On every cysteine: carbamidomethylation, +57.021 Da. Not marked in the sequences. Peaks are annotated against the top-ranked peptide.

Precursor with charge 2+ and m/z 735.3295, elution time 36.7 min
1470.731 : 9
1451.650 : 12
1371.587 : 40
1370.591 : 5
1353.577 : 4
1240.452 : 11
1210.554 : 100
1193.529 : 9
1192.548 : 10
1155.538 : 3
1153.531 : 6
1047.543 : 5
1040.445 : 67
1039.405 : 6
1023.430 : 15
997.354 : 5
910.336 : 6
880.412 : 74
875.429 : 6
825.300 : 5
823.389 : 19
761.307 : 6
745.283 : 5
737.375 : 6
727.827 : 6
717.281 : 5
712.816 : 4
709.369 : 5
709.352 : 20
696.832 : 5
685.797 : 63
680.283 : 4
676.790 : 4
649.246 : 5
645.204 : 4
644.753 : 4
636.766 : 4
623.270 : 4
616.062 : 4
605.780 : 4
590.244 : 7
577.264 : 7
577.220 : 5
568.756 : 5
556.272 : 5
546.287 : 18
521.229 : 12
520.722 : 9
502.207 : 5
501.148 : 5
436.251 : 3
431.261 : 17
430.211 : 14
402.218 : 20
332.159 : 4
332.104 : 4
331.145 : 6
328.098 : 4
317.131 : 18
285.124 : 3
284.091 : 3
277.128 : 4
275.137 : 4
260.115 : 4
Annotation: [(317.131, "b3"), (331.145, "internal-CGL"), (332.104, "internal-CGN"), (402.218, "a4"), (430.211, "b4"), (431.261, "y4"), (520.722, "y9++"), (546.287, "y5"), (568.756, "y10-NH3++"), (577.264, "y10++"), (590.244, "b5"), (605.780, "y11++"), (676.790, "y12-H2O++"), (685.797, "y12++"), (709.352, "y6"), (761.307, "b7"), (823.389, "y7"), (880.412, "y8"), (1023.430, "y9-NH3"), (1039.405, "b9"), (1040.445, "y9"), (1153.531, "y10"), (1192.548, "y11-H2O"), (1193.529, "y11-NH3"), (1210.554, "y11"), (1353.577, "y12-NH3"), (1370.591, "y12")]
Plausible peptides:
- VCGLCGNYDGNIK: very strong, 99%
Mods: only the fixed ones
Molecular formula: C60H96N18O21S2
Calculated monoisotopic mass: 1468.6439 Da
Precursor error: +0.4 ppm
Matched intensity: 70%
Backbone bonds with an ion: 9 of 12
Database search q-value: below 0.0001
Measured neutral mass: 1468.644 Da

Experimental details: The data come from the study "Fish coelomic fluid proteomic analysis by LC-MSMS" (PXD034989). Protease for the digest: trypsin. Mass spectrometer used: timsTOF Pro.